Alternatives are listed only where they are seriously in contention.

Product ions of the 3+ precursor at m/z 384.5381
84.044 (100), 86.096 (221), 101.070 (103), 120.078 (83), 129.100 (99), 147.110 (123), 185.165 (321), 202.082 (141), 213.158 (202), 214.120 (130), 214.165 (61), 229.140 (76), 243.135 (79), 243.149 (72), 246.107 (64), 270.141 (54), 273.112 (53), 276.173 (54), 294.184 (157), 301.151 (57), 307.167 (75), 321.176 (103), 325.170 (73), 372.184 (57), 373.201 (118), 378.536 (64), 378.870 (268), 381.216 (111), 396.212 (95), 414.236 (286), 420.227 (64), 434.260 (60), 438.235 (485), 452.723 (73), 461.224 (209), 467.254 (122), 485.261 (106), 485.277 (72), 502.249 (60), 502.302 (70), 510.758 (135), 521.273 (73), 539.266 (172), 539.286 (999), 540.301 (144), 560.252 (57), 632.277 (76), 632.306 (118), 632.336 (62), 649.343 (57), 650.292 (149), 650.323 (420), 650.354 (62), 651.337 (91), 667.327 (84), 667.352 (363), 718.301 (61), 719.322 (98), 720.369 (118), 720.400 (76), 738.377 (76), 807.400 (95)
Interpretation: IVNSAQTGSFK (secure)
Molecular formula: C50H82N14O17 | Calculated mass: 1150.5982 Da | Precursor mass error: -5.0 ppm | Explained intensity: 69% | Bonds covered: 8 of 10 | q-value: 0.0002 | Protein's organism: Homo sapiens
Identified fragments: 147.110 y1; 294.184 y2; 381.216 y3; 438.235 y4; 539.286 y5; 270.141 y5^2+; 667.352 y6; 738.377 y7; 213.158 b2; 414.236 b4; 485.277 b5; 276.173 y2-H2O; 420.227 y4-H2O; 521.273 y5-H2O; 649.343 y6-H2O; 650.323 y6-NH3; 325.170 y6-H2O^2+; 720.369 y7-H2O; 807.400 y8-H2O; 461.224 y9-H2O^2+; 510.758 y10-H2O^2+; 467.254 b5-H2O; 185.165 a2; 378.536 precursor-H2O^3+; 378.870 precursor-NH3^3+; 202.082 internal NS; 214.120 internal VN; 301.151 internal VNS; 84.044 imm(Q-NH3); 86.096 imm(L/I); 101.070 imm(Q); 120.078 imm(F)

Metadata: Sample organism: Homo sapiens. Conditions of this sample: material: induced pluripotent stem cells; strain: 32R1-P32. Protease used: trypsin. The instrument was TripleTOF 5600.